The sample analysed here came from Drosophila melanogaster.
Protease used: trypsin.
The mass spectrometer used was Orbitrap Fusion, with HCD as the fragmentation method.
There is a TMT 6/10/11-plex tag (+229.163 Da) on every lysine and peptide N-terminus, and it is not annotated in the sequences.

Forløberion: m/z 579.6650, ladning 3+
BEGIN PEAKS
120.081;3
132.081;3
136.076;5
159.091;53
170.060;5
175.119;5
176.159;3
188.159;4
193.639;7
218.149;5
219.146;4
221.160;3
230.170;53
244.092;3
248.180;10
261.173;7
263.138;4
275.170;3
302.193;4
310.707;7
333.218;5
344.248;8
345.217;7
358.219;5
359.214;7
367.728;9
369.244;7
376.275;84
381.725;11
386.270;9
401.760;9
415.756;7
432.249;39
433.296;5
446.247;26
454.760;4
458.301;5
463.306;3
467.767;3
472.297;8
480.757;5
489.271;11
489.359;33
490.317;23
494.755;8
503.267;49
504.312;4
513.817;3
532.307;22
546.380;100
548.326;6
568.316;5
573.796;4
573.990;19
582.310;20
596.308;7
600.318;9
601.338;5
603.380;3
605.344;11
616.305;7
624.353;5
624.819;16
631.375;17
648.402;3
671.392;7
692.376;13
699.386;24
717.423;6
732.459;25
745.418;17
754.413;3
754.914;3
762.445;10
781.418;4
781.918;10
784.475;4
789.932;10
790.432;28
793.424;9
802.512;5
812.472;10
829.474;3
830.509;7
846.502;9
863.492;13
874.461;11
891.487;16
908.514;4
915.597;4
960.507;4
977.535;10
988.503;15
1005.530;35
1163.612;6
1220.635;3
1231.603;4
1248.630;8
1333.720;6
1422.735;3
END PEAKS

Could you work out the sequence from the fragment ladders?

Precursor neutral mass is 1735.973 Da (m/z 579.6650, charge state 3+).

We read the y series from the C-terminus, starting from water plus a proton (19.018):
y1 376.275: +357.257 = K(+229.16)
y2 489.359: +113.084 = L/I
y3 546.380: +57.021 = G
y4 732.459: +186.079 = W
y5 846.502: +114.043 = N
Last y ion to MH+: 890.48 = a stretch of undetermined residues

Take a proton (1.007) as the start and read the b series from the N-terminus:
b1 386.270: +385.263 = R with the terminal +229.16
b3 648.402: +262.132 = a gap that could be V + Y
b4 762.445: +114.043 = N
b5 891.487: +129.042 = E
b6 1005.530: +114.043 = N
b8 1248.630: +243.100 = a gap that could be D + Q, or E + N, or G + W
Last b ion to whole peptide (MH+, less water): 470.34 = a gap that could be K(+229.16) + L/I

The steps fix R[262.132 Da]NENWGLK, where a mass stands for residues that they leave open. L = Leu or Ile.

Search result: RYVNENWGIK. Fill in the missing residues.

YV weighs 262.132, for the gap of 262.132.
Calculated mass 1735.978 Da; observed 1735.973 Da.

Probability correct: 99%
Annotation: 546.380 (y3); 376.275 (y1); 230.170 (tag ion); 159.091 (imm W); 503.267 (b6^2); 1005.530 (b6); 489.359 (y2); 446.247 (b5^2); 732.459 (y4); 532.307 (b2-17); 573.990 (prec-17^3); 631.375 (b3-17); 745.418 (b4-17); 624.819 (b8^2); 891.487 (b5); 988.503 (b6-17); 863.492 (a5); 381.725 (b4^2); 874.461 (b5-17); 762.445 (b4); 977.535 (a6); 386.270 (b1); 846.502 (y5); 494.755 (b6-17^2); 1248.630 (b8); 193.639 (b1^2); 596.308 (b7^2); 616.305 (b8-17^2); 358.219 (y4-17^2); 136.076 (imm Y); 263.138 (YV internal); 1231.603 (b8-17); 244.092 (NE internal); 648.402 (b3); 275.170 (b2^2); 829.474 (y5-17); 1220.635 (a8)
Probable co-eluting peptide: RYPALLTSDGGK (3+), giving 433.296 (y2); 490.317 (y3); 605.344 (y4); 692.376 (y5); 717.423 (b4); 793.424 (y6); 830.509 (b5)